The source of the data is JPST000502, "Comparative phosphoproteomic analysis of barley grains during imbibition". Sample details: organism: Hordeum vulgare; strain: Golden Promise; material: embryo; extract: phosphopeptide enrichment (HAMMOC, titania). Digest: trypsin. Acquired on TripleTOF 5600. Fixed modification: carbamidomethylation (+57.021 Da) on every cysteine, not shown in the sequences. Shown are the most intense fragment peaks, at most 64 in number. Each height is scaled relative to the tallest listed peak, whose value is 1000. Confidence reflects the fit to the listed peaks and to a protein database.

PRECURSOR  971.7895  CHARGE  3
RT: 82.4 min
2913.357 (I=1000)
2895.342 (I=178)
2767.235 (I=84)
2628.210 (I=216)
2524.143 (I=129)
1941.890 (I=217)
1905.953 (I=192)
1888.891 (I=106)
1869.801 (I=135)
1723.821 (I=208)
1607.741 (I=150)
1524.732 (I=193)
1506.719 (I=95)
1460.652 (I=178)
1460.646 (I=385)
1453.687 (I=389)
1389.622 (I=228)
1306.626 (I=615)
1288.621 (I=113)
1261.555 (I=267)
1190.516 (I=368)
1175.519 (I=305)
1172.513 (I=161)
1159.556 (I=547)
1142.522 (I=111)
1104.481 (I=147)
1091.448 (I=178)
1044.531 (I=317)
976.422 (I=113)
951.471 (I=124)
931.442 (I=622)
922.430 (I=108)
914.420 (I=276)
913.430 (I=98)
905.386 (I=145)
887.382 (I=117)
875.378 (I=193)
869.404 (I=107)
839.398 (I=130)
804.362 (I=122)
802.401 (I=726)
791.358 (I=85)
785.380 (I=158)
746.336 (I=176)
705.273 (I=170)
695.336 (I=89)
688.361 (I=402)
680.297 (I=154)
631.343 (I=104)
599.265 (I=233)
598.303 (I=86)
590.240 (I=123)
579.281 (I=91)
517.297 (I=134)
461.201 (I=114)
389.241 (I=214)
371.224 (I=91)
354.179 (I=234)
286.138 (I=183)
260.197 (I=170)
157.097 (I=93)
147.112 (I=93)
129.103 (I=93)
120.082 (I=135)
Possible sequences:
1. GVEPSEFEDTVAQAFFDLENGNQELK, probability 0.99
Modifications: none
Molecular formula: C128H189N31O47
Precursor mass error: +3.9 ppm
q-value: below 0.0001
Precursor neutral mass: 2912.347 Da
Order taken from the database: G1-V2, P4-E6, D9-T10
Fragment assignments:
* 147.112 = y1
* 260.197 = y2
* 389.241 = y3
* 517.297 = y4
* 631.343 = y5
* 688.361 = y6
* 802.401 = y7
* 931.442 = y8
* 1044.531 = y9
* 1159.556 = y10
* 1306.626 = y11
* 1453.687 = y12
* 1524.732 = y13
* 1723.821 = y15
* 2628.210 = y23
* 157.097 = b2
* 286.138 = b3
* 599.265 = b6
* 746.336 = b7
* 875.378 = b8
* 1091.448 = b10
* 1190.516 = b11
* 1261.555 = b12
* 1389.622 = b13
* 1460.652 = b14
* 1869.801 = b17
* 2767.235 = b25
* 371.224 = y3-18
* 785.380 = y7-17
* 913.430 = y8-18
* 914.420 = y8-17
* 1142.522 = y10-17
* 1288.621 = y11-18
* 1506.719 = y13-18
* 1172.513 = b11-18
* 129.103 = a2
* 461.201 = int(PSEF)
* 705.273 = int(PSEFED)
* 120.082 = immonium F